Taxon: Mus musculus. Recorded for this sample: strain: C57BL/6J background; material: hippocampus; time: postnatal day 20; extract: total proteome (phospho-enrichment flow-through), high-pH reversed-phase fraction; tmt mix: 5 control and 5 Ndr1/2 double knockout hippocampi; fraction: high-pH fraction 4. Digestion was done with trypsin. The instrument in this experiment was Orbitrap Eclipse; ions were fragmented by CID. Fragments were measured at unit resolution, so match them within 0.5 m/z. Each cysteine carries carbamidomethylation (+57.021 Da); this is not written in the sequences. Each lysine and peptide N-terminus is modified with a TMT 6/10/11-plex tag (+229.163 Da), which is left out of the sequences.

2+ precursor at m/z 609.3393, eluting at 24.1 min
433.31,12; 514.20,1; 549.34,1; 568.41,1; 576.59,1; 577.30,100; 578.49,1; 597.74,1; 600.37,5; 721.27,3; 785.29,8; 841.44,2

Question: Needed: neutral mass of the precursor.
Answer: 1216.664 Da, obtained as 2 × (m/z − 1.00728).

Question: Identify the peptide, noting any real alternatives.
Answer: M(+15.99)HVGDGK [99%]

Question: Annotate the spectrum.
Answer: 433.31 is y2; 841.44 is y6; 785.29 is b5; 600.37 is precursor-H2O++